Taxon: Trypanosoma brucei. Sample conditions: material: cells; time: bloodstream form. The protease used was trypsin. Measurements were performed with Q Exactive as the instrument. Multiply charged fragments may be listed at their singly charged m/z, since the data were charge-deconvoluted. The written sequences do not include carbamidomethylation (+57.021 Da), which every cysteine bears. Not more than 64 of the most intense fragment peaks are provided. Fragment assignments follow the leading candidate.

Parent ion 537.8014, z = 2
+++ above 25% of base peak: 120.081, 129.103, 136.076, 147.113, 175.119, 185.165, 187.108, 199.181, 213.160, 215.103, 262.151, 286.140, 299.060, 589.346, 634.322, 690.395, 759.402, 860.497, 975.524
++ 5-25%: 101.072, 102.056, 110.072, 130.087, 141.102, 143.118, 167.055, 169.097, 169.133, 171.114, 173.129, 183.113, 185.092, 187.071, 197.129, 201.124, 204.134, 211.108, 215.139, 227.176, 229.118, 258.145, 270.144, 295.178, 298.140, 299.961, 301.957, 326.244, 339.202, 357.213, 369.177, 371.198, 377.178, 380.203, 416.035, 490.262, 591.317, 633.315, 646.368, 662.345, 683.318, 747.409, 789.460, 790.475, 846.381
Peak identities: [(175.119, "y1 +R"), (589.346, "y5"), (295.178, "y5 2+"), (690.395, "y6 +T"), (789.460, "y7 +V"), (860.497, "y8 +A"), (975.524, "y9 +D"), (215.103, "b2 +VD"), (286.140, "b3 +A"), (187.108, "a2"), (258.145, "a3"), (270.144, "int(TPA)"), (120.081, "Imm-F")]
Best match: VDAVTPAVFR (confident, 99%)
PTMs: none
Elemental formula: C49H79N13O14
Calculated mass: 1073.5869 Da
Intensity explained: 38%
Bonds covered: 6 of 9
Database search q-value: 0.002
Source protein: Mitochondrial processing peptide beta subunit, putative (Tb09.160.3110, Q38F91)
Location: 432-441
Observed mass: 1073.588 Da